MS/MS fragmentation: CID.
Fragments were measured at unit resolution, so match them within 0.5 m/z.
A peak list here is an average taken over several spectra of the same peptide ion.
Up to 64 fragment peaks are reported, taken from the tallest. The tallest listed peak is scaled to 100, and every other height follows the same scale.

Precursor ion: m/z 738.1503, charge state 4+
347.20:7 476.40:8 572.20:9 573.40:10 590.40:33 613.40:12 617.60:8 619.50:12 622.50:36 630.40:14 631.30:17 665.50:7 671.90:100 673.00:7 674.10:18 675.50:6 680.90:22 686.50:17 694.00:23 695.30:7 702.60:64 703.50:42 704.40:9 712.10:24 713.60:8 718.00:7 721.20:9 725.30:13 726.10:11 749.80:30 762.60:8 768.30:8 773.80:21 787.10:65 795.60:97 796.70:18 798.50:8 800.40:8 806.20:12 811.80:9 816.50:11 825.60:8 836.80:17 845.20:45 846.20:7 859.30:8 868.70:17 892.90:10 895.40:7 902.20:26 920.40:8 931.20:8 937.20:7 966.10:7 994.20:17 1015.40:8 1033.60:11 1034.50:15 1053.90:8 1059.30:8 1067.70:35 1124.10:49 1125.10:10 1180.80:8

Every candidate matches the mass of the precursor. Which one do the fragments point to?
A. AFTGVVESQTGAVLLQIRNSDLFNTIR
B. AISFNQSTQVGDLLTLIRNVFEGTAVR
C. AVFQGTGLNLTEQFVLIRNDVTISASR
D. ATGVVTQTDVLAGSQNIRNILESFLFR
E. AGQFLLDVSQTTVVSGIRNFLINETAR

Answer: E (AGQFLLDVSQTTVVSGIRNFLINETAR). Looking at matched b and y ions, we get 7 for A, 3 for B, 6 for C, 5 for D and 23 for E.

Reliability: 99%
Matched peaks:
671.90 b(13)-H2O^2+
795.60 y(14)^2+
702.60 y(12)^2+
1124.10 b(21)^2+
845.20 y(15)^2+
1067.70 b(20)^2+
590.40 y(5)
680.90 b(13)^2+
674.10 y(11)^2+ or y(18)^3+
994.20 b(19)^2+
686.50 y(6)-NH3
631.30 y(17)^3+ or b(12)^2+
630.40 b(6)
613.40 b(6)-NH3
816.50 y(7)
573.40 y(5)-NH3
1180.80 b(22)^2+
1053.90 y(19)^2+
798.50 y(7)-H2O
617.60 y(10)^2+
476.40 y(4)
859.30 b(17)^2+
347.20 y(3)